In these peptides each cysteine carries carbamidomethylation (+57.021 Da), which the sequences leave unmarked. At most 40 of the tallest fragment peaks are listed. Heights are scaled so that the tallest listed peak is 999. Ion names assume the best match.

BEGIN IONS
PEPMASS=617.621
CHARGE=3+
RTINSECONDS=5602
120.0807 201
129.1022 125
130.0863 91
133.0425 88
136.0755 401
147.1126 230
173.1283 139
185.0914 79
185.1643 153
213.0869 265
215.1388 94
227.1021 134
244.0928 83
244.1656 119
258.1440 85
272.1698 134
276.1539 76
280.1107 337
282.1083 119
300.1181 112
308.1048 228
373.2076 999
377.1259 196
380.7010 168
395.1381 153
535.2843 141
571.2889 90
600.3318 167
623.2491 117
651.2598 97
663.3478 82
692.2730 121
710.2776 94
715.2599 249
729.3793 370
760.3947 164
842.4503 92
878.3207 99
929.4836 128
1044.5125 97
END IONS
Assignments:
mz,ion
147.11,y1
276.15,y2
373.21,y3
600.33,y5
729.38,y6
842.45,y7
929.48,y8
1044.51,y9
571.29,y10 2+
308.10,b2
395.14,b3
623.25,b5
710.28,b6
129.10,y1-H2O
130.09,y1-NH3
258.14,y2-H2O
377.13,b3-H2O
692.27,b6-H2O
133.04,a1
280.11,a2
185.09,int. SP
213.09,int. PD
227.10,int. PE
244.09,int. EN
282.11,int. DSP-H2O
300.12,int. DSP
120.08,imm. F
Assignment: CFSIDSPDSLENIPEK (0.99)
Calculated mass: 1849.8404 Da; Explained intensity: 71%; Bond coverage: 12 of 15; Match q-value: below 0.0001; Measured neutral mass: 1849.841 Da

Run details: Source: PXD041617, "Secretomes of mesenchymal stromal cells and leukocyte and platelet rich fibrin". Biological source: Homo sapiens. Sample details: material: L-PRF conditioned medium; extract: conditioned medium, 3 kDa ultrafiltration. Proteins were subjected to digestion with trypsin. Instrument = LTQ Orbitrap Elite; fragmentation = HCD.